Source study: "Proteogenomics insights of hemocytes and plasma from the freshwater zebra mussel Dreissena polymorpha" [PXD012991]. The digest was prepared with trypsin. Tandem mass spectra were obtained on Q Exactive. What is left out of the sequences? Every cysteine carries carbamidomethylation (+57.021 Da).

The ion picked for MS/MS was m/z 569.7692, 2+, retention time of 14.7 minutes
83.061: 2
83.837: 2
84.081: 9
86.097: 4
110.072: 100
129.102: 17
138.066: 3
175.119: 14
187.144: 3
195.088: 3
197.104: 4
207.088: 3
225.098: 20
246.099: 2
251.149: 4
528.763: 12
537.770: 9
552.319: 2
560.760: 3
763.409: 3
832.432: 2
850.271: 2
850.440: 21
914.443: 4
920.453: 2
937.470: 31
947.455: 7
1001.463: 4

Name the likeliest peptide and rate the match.
HSSQM(ox)IYTR (confident)

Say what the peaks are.
immonium L/I at 86.097, immonium H at 110.072, y1 at 175.119, a2 at 197.104, b2-H2O at 207.088, b2 at 225.098, precursor-CH4SO^2+ at 537.770, y4 at 552.319, precursor-H2O^2+ at 560.760, y6-CH4SO at 763.409, y7-CH4SO at 850.440, y7 at 914.443, y8-CH4SO at 937.470, y8 at 1001.463

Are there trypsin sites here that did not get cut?
The peptide contains none.

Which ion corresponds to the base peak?
It is immonium H at m/z 110.072: the immonium ion of histidine.